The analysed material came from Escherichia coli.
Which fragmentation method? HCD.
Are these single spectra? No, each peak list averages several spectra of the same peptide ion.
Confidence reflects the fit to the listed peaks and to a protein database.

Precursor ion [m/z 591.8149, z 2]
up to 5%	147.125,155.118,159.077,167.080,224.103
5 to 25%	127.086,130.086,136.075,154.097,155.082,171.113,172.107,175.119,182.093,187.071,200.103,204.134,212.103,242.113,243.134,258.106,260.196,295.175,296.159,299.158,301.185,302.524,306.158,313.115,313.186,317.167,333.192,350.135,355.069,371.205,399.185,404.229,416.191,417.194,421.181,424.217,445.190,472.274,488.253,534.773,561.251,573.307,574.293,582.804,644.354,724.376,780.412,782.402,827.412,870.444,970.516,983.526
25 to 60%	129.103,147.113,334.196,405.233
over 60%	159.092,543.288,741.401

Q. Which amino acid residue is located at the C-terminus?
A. Arginine (R)

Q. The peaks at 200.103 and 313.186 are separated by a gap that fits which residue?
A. Observed difference: 113.083. Matching residue: leucine or isoleucine (L/I). Residue mass: 113.084.

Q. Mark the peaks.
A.
172.107  a2
175.119  y1
182.093  b2-H2O
200.103  b2
295.175  b3-H2O
296.159  b3-NH3
313.186  b3
371.205  y7 2+
424.217  b4-H2O
488.253  y4
582.804  precursor-H2O 2+
644.354  y6
724.376  y7-NH3
741.401  y7
870.444  y8
983.526  y9

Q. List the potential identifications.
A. QALEPGVNQAR - secure

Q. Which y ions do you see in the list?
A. y1, y4, y6, y7, y8 and y9.

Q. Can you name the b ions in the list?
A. b2 and b3.

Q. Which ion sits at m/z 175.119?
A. m/z 175.119 is due to y1, that is, the last residue (R), charge 1+.